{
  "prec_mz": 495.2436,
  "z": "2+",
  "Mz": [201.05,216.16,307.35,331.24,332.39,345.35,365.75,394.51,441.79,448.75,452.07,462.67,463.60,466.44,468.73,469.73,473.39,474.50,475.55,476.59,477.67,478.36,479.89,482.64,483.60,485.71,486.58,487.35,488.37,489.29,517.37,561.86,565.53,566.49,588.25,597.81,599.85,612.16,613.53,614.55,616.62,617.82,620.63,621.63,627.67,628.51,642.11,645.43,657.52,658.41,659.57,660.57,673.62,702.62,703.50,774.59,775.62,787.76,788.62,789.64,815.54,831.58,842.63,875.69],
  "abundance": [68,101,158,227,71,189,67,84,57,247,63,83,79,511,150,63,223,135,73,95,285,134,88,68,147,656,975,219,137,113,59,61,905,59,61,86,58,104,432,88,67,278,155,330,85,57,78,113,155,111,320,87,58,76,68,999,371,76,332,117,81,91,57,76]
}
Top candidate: SQDWQGLR
Est. probability: 99%
Elemental formula: C42H64N14O14 | Mass error: +0.0 ppm | Intensity explained: 33% | Observed mass: 988.473 Da | Order taken from the database: G6-L7
Annotation: 774.59 y6; 486.58 p-H2O++; 775.62 y6 isotope; 659.57 y5; 331.24 b3; 473.39 y4; 345.35 y3; 645.43 b5; 216.16 b2; 660.57 y5 isotope; 815.54 b7; 452.07 y7++; 517.37 b4

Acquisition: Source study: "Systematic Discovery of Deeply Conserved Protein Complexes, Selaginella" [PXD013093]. This one is from Selaginella moellendorffii. Co-fractionation mass spectrometry of a native protein extract from the spike moss Selaginella moellendorffii to discover conserved protein complexes. One extract from green tissue was separated by size exclusion chromatography and by a triple-column ion exchange series, and each fraction was analysed by LC-MS/MS. Sample details: run type: fraction series; material: green tissue; extract: native protein extract, size exclusion chromatography; fraction: SEC fraction 23. Enzyme: trypsin. Data acquired on Orbitrap Fusion Lumos. Low-resolution MS/MS; allow 0.5 m/z on fragment masses.